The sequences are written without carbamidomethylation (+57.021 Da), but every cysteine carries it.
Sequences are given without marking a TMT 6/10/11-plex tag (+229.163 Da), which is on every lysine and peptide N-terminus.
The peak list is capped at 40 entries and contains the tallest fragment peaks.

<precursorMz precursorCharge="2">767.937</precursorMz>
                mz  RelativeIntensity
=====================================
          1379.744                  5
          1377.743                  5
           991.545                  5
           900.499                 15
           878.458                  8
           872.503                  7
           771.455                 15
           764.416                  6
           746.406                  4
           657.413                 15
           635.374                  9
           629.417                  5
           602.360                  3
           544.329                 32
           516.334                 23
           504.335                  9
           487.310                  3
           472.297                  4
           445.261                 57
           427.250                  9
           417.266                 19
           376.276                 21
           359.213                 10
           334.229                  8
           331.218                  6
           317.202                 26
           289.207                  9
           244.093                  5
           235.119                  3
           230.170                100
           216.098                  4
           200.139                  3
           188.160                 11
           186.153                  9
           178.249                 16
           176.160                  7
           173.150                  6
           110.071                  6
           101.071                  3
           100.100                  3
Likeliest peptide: SQVINEMQK 0.99
Cleavages seen: 8 of 8; Source protein: Autophagy protein 5 (ATG5, Q9H1Y0); Protein positions: 139-147; Protein's organism: Homo sapiens; Precursor neutral mass: 1533.859 Da; Order taken from the database: none
Interpreted peaks: y(1)+ (376.276) | y(2)+ (504.335) | y(3)+ (635.374) | y(4)+ (764.416) | y(5)+ (878.458) | y(6)+ (991.545) | b(1)+ (317.202) | b(2)+ (445.261) | b(3)+ (544.329) | b(4)+ (657.413) | b(5)+ (771.455) | b(6)+ (900.499) | y(2)-NH3+ (487.310) | y(4)-H2O+ (746.406) | b(2)-H2O+ (427.250) | a(1)+ (289.207) | a(2)+ (417.266) | a(3)+ (516.334) | a(4)+ (629.417) | a(6)+ (872.503) | internal NE-CO (216.098) | internal NE (244.093) | imm. Q (101.071) | intact tag (230.170)

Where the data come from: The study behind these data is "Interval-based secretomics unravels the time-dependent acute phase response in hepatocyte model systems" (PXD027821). Sampled organism(s): Homo sapiens. The digest was prepared with trypsin. Instrument used: Q Exactive.